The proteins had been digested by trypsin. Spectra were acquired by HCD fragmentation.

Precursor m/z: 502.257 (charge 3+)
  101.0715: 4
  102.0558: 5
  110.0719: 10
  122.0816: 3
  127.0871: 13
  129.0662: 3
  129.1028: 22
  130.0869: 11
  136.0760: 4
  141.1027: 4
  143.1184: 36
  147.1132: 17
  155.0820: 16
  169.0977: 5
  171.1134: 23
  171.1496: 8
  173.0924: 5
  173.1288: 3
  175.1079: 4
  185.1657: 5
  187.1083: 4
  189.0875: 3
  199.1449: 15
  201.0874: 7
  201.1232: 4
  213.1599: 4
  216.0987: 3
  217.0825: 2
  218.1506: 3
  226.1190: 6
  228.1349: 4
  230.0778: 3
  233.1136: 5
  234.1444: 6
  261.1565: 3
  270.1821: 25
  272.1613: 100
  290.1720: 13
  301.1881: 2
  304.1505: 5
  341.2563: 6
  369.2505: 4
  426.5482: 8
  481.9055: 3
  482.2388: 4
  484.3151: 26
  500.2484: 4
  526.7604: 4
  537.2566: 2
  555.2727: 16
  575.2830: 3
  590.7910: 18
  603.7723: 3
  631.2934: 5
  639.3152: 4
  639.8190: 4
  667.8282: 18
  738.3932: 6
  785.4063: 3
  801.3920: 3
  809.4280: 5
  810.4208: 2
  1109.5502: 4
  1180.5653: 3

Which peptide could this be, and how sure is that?
AVGPAGGGEAGQRYSK
Conf.: 99%

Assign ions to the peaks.
y1 (147.1132), y2 (234.1444), y6 (738.3932), y7 (809.4280), y10^2 (526.7604), y11^2 (555.2727), y12 (1180.5653), y12^2 (590.7910), y13^2 (639.3152), y13^3 (426.5482), y14^2 (667.8282), b2 (171.1134), b3 (228.1349), y1-H2O (129.1028), y1-NH3 (130.0869), a2 (143.1184), int GPA (226.1190), imm. Q (101.0715), imm. E (102.0558), imm. Y (136.0760), y13^2 13C (639.8190)